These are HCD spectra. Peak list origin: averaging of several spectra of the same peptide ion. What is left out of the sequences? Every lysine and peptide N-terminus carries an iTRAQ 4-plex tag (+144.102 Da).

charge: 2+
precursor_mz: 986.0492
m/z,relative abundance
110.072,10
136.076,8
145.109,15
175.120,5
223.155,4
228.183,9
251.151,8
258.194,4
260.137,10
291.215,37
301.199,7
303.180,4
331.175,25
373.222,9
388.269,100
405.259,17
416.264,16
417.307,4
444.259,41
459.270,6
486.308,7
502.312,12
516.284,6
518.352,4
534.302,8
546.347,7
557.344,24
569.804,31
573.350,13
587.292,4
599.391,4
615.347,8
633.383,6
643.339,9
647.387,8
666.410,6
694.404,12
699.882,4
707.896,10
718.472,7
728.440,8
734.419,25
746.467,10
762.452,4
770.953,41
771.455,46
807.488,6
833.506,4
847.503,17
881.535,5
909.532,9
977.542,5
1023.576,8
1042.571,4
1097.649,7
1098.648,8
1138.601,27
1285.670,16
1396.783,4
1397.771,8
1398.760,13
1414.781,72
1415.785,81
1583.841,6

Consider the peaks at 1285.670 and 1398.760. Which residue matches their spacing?
Gap 113.090: leucine or isoleucine (L/I), residue mass 113.084.

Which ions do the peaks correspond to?
291.215 y1 +K | 388.269 y2 +P | 502.312 y3 +N | 573.350 y4 +A | 833.506 y6 +FI | 417.307 b1 +K | 546.347 b2 +E | 633.383 b3 +S | 746.467 b4 +L | 909.532 b5 +Y | 1023.576 b6 +N | 1138.601 b7 +D | 569.804 b7++ | 1285.670 b8 +F | 643.339 b8++ | 1398.760 b9 +I | 699.882 b9++ | 1583.841 b11 +AN | 518.352 a2 | 718.472 a4 | 881.535 a5 | 977.542 precursor-NH3++ | 136.076 imm. Y | 145.109 intact tag

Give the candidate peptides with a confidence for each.
KESLYNDFIANPK, secure, 99%

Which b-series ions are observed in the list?
b1, b2, b3, b4, b5, b6, b7, b8, b9 and b11.

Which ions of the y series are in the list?
y1, y2, y3, y4 and y6.